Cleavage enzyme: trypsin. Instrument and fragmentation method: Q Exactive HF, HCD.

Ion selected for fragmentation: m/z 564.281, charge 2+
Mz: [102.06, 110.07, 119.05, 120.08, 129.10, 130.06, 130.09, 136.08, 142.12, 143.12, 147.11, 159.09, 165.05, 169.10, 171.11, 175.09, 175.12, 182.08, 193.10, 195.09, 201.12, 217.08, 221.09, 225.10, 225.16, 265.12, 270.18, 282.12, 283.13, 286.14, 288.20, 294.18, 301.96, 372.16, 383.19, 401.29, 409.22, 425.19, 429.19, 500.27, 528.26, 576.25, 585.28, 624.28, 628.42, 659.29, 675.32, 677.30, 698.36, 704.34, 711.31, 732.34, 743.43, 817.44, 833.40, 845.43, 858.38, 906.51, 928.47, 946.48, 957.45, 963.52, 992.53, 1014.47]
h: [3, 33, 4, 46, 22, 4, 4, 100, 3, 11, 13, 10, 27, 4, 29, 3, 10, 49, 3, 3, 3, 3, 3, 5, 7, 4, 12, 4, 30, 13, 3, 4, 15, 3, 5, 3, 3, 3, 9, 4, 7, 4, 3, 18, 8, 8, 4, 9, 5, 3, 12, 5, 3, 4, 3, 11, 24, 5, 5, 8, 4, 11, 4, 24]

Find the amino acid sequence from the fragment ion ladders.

For precursor m/z 564.281 and charge 2+: neutral mass 1126.547 Da.

We read the y series from the C-terminus, starting from water plus a proton (19.018):
y1 182.08: +163.06 = Y
y2 283.13: +101.05 = T
y(n) 624.28: +341.15 = an open gap
y(n) 711.31: +87.03 = S
y(n) 858.38: +147.07 = F
y(n) 957.45: +99.07 = V
y(n) 1014.47: +57.02 = G
Last y ion to MH+: 113.08 = L/I

b ladder, read from the N-terminal end, beginning with a proton (1.007):
b2 171.11: +170.10 = tentatively A + V, or G + L/I, order unknown
b3 270.18: +99.07 = V
b(n) 698.36: +428.18 = an open gap
b(n) 845.43: +147.07 = F
b(n) 946.48: +101.05 = T
Subtract the last b ion from the whole peptide (MH+, less water): 163.06 = Y

The complement of y 624.28 lies 194.08 from b 698.36: tentatively G + H, order unknown

Combined: LGVFS[194.08]FTY. These steps give only the mass of each gap. L is written for L/I.

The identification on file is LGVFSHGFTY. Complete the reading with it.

The gap of 194.08 is HG, calculated 194.080.
The peptide's calculated mass is 1126.545 Da.

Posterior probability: 99%
Labelled peaks: imm(Y) (136.08) | y1 (182.08) | imm(F) (120.08) | imm(H) (110.07) | y2 (283.13) | b2 (171.11) | y9 (1014.47) | y7 (858.38) | y5 (624.28) | y6 (711.31) | b3 (270.18) | a2 (143.12) | b8 (845.43) | internal FSHG (429.19) | b9 (946.48) | b7 (698.36) | internal SH (225.10) | b9-H2O (928.47) | a8 (817.44) | y2-H2O (265.12) | y8 (957.45) | internal SHG (282.12) | internal FSH (372.16) | internal HG (195.09)